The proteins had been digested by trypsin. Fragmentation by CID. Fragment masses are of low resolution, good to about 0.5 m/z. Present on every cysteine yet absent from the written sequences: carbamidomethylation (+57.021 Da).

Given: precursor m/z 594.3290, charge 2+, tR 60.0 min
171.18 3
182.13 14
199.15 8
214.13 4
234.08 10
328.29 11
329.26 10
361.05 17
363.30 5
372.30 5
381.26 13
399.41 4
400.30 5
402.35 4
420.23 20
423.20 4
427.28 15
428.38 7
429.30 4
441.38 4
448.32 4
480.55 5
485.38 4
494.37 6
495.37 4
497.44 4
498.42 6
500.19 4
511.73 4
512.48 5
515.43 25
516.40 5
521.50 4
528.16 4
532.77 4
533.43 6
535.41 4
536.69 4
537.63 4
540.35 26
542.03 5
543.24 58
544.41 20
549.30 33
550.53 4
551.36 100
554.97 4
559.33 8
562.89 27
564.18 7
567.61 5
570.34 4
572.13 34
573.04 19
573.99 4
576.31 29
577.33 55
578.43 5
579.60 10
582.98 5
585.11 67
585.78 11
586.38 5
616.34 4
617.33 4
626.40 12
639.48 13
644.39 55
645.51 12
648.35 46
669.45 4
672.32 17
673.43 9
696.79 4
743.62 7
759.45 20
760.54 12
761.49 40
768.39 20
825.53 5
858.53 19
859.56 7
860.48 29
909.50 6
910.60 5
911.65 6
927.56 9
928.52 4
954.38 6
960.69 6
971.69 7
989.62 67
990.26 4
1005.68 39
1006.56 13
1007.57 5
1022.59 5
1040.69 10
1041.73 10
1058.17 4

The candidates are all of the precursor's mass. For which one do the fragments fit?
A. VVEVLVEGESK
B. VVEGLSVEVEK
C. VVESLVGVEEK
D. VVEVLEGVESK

A - VVEVLVEGESK. Matching the b and y ions to the spectrum gives 20 for A, 10 for B, 8 for C and 17 for D.

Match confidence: 0.99
Ion assignments: 171.18 is a2; 199.15 is b2; 234.08 is y2; 328.29 is b3; 363.30 is y3; 381.26 is y7^2+; 420.23 is y4; 427.28 is b4; 540.35 is b5; 549.30 is y5; 585.11 is precursor-H2O^2+; 639.48 is b6; 648.35 is y6; 761.49 is y7; 768.39 is b7; 825.53 is b8; 860.48 is y8; 989.62 is y9